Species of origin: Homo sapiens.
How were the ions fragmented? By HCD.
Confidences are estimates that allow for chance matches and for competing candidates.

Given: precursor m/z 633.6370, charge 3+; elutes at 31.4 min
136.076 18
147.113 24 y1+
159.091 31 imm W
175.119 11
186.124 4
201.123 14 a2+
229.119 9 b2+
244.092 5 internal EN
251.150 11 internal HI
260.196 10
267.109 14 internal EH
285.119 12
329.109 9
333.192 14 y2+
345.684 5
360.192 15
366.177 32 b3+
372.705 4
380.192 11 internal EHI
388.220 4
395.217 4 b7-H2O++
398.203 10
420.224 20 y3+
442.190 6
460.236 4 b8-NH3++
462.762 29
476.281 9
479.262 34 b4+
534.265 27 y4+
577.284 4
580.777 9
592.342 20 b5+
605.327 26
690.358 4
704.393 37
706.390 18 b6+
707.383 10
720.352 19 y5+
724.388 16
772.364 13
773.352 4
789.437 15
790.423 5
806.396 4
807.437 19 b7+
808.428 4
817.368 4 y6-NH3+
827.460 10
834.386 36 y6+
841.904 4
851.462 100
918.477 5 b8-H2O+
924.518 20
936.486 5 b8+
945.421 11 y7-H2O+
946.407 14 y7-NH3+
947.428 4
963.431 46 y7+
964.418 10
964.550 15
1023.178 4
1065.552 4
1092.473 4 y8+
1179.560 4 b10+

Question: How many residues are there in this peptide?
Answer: 15 residues long.

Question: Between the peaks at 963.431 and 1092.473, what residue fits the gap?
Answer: For a gap of 129.042, the match is glutamate (E), with residue mass 129.043.

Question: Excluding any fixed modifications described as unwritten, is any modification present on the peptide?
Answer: No, none to report.

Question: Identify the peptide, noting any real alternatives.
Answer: VEHILNTEENWNSWK [99%]

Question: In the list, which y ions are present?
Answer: y1, y2, y3, y4, y5, y6, y7 and y8.